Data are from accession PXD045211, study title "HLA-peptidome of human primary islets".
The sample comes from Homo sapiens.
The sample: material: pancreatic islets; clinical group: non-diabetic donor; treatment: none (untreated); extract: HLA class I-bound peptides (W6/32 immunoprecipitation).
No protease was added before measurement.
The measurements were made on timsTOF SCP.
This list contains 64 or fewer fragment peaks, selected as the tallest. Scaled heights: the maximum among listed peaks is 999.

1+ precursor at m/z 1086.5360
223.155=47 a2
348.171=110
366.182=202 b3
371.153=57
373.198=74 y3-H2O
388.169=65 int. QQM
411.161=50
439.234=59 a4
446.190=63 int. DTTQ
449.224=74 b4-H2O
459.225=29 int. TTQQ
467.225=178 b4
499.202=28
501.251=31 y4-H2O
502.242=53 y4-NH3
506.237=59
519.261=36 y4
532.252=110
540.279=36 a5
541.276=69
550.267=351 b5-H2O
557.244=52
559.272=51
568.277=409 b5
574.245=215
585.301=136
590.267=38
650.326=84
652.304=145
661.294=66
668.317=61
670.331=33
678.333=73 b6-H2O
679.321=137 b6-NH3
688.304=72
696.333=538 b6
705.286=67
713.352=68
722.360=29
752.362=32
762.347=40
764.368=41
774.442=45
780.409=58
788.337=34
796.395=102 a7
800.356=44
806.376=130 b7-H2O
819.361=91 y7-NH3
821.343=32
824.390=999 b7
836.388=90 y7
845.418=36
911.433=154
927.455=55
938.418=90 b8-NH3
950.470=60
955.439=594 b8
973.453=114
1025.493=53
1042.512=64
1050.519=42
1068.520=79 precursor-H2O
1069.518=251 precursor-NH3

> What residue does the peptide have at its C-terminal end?
Leucine or isoleucine (L/I).

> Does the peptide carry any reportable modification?
The answer is no.

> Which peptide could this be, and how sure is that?
HLDTTQQMI
Reliability: 99%

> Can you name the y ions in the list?
y4 and y7.